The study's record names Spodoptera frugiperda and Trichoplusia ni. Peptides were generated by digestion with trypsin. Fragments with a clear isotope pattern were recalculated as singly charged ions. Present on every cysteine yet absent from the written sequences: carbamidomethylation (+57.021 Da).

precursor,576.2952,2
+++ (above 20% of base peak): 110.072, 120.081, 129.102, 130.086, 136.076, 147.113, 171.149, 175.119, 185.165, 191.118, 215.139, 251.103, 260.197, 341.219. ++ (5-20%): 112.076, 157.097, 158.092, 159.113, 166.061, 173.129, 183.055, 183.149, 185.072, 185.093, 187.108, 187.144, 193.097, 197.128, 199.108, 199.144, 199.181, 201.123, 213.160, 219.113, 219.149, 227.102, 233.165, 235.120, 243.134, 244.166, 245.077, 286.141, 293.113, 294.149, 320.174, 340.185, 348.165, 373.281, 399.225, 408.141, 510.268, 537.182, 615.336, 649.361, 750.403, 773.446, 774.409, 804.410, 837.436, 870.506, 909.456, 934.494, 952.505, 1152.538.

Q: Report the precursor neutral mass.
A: Multiplying (m/z − 1.00728) by 2 gives a neutral mass of 1150.576 Da.

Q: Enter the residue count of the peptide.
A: The peptide is 9 residues long.

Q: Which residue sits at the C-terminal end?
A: That is lysine (K).

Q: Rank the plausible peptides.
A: LEDEYEILK [0.98]

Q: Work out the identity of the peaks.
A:
- 129.10: y(1)-H2O
- 215.14: a(2)
- 136.08: immonium Y
- 147.11: y(1)
- 130.09: y(1)-NH3
- 260.20: y(2)
- 537.18: internal EDEY
- 243.13: b(2)
- 408.14: internal DEY
- 373.28: y(3)
- 909.46: y(7)